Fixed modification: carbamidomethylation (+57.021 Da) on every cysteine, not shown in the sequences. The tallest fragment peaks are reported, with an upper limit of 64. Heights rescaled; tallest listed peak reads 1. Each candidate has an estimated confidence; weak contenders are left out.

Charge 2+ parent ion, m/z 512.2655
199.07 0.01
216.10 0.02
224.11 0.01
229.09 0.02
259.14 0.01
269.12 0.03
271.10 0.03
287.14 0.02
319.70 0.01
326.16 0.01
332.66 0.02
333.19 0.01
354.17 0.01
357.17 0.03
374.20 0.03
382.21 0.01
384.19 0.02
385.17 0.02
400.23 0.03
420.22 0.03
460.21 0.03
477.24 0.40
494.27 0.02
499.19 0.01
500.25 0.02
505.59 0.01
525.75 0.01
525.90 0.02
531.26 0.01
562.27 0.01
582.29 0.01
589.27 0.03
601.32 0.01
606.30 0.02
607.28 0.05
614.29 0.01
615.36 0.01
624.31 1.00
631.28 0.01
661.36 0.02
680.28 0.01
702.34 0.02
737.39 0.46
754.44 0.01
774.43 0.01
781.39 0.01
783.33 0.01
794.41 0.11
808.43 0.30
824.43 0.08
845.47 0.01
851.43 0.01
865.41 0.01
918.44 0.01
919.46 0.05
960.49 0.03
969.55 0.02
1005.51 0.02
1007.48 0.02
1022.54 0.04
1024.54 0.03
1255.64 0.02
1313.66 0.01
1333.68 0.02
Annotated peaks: b2-NH3 at 199.07; b2 at 216.10; a3 at 259.14; b3-H2O at 269.12; b3 at 287.14; b4-H2O at 382.21; y5-H2O at 606.30; y5-NH3 at 607.28; y5 at 624.31; y6 at 737.39; y7 at 808.43; y8-NH3 at 919.46
Possible peptides:
1. SQALYSAQR (0.90)
Modifications: none
Elemental formula: C43H70N14O15
Theoretical neutral mass: 1022.5145 Da
Error: +1.9 ppm
Cleavages seen: 3 of 8
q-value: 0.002
Protein: Bridge-like lipid transfer protein family member 1 (Bltp1, A2AAE1)
Position in protein: 2874-2882
Neutral mass: 1022.516 Da
Stretches of unproven order: S1-Q2, Y5-R9

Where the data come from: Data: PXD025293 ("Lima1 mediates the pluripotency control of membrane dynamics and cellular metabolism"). The specimen is from Mus musculus. Sample details: treatment: proximity-dependent biotinylation of Lima1 interactors; extract: anti-biotin antibody enrichment of biotinylated peptides. Proteolysis was carried out with trypsin. Data acquired on timsTOF Pro. Fragment m/z values are singly charged equivalents where a charge could be assigned, and as recorded otherwise.